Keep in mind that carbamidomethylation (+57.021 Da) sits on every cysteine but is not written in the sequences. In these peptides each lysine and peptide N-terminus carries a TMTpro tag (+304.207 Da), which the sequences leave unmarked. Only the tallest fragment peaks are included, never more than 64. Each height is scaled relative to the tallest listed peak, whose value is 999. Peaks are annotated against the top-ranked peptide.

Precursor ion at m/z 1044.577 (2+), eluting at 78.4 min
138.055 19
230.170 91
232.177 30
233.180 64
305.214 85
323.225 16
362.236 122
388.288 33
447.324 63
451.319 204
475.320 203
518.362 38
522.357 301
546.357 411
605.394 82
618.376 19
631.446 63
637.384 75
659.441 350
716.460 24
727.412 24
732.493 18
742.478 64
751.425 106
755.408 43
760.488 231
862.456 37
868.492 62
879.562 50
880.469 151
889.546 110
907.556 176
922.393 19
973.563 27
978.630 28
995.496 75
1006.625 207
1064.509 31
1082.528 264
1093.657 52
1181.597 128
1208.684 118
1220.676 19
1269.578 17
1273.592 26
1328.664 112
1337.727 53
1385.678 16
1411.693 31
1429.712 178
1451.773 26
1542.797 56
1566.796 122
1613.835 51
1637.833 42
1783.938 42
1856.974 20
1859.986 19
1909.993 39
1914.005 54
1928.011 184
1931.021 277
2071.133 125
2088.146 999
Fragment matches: 451.32 y_1 | 522.36 y_2 | 637.38 y_3 | 751.43 y_4 | 880.47 y_5 | 995.50 y_6 | 1082.53 y_7 | 1181.60 y_8 | 1328.66 y_9 | 1429.71 y_10 | 1542.80 y_11 | 1613.84 y_12 | 362.24 b_1 | 475.32 b_2 | 546.36 b_3 | 659.44 b_4 | 760.49 b_5 | 907.56 b_6 | 1006.63 b_7 | 1093.66 b_8 | 1208.68 b_9 | 1337.73 b_10 | 1451.77 b_11 | 1566.80 b_12 | 1637.83 b_13 | 862.46 y_5-H2O | 1064.51 y_7-H2O | 1411.69 y_10-H2O | 742.48 b_5-H2O | 889.55 b_6-H2O | 447.32 a_2 | 518.36 a_3 | 631.45 a_4 | 732.49 a_5 | 879.56 a_6 | 978.63 a_7 | 2088.15 parent | 305.21 cleaved tag
First choice: GLAITFVSDENDAK
Probability correct: 99%
Mods: only the fixed ones; Chemical formula: C80[13C]14H152N18[15N]4O30; Intensity explained: 80%; Protein: Spliceosome RNA helicase Ddx39b (Ddx39b, Q63413); Neutral mass: 2087.139 Da; Order not fixed by the main ion series: none

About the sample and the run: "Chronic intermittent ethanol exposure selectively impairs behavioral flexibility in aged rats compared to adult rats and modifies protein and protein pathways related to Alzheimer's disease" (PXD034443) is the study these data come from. The sample material stems from Rattus norvegicus. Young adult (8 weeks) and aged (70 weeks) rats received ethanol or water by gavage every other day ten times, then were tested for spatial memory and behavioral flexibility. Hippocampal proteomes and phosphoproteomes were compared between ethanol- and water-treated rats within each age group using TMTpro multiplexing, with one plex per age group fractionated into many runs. Recorded for this sample: material: hippocampus; time: aged (70 weeks old at start); tmt mix: ethanol gavage and water gavage rats; fraction: 17. Digestion: trypsin. Measured on Q Exactive HF.